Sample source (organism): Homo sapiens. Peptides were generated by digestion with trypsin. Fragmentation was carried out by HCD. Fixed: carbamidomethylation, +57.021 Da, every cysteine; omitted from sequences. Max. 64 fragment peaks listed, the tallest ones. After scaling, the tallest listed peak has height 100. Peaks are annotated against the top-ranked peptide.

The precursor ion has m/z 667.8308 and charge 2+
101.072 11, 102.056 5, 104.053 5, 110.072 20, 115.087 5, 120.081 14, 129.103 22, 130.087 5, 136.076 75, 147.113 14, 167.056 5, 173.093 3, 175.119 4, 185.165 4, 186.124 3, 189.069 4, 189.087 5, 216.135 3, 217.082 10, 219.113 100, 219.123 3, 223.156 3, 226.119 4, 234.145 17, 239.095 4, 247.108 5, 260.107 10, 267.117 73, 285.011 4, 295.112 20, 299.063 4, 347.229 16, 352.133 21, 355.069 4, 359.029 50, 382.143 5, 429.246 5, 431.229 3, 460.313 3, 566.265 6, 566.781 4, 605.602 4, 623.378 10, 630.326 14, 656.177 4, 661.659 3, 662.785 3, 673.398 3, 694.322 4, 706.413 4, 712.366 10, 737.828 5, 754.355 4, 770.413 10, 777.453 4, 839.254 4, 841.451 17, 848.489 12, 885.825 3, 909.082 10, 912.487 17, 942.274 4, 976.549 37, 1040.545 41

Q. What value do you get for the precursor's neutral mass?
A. 1333.647 Da, from (m/z − 1.00728) × 2.

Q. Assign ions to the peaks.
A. imm(M) at 104.053 | y1-H2O at 129.103 | y1-NH3 at 130.087 | imm(Y) at 136.076 | y1 at 147.113 | int. MG at 189.069 | y2-H2O at 216.135 | y2 at 234.145 | int. MGA at 260.107 | a2 at 267.117 | b2 at 295.112 | y3 at 347.229 | b3 at 352.133 | int. AM[Oxidation]Y at 382.143 | y4 at 460.313 | y5 at 623.378 | y6-CH4SO at 706.413 | y6 at 770.413 | y7-CH4SO at 777.453 | y7 at 841.451 | y8-CH4SO at 848.489 | y8 at 912.487 | y10-CH4SO at 976.549 | y10 at 1040.545

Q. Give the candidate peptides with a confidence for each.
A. YMGAAAM[Oxidation]YLISK
Confidence: confident
Runners-up: none close

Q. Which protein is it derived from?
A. Prostaglandin E synthase 2 (PTGES2, Q9H7Z7), residues 280 to 291.

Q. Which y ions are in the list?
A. y1, y2, y3, y4, y5, y6, y7, y8 and y10.

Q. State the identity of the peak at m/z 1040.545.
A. For m/z 1040.545, the assignment is y10: the last 10 residues (GAAAMYLISK), charge 1+.

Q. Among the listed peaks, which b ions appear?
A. b2 and b3.